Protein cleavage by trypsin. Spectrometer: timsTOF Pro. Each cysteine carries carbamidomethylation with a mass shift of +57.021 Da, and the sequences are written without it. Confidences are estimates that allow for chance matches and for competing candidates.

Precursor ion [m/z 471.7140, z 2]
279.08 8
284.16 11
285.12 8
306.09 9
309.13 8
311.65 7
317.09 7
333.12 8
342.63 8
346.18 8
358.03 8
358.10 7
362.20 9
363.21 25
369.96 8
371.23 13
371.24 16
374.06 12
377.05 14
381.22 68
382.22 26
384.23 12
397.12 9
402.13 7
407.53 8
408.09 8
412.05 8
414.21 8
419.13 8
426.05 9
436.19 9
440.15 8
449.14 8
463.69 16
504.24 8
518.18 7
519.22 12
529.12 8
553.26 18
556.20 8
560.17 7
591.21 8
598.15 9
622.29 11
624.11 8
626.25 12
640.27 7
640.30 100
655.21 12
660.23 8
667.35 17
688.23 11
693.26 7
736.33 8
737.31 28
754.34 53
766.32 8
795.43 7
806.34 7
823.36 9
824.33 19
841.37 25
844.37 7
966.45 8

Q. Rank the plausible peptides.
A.
- TSNSGDPHK (99%)

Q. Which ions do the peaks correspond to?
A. 285.12 -> b3-H2O; 311.65 -> y6-H2O^2; 363.21 -> y3-H2O; 381.22 -> y3; 553.26 -> y5; 622.29 -> y6-H2O; 640.30 -> y6; 736.33 -> y7-H2O; 737.31 -> y7-NH3; 754.34 -> y7; 823.36 -> y8-H2O; 841.37 -> y8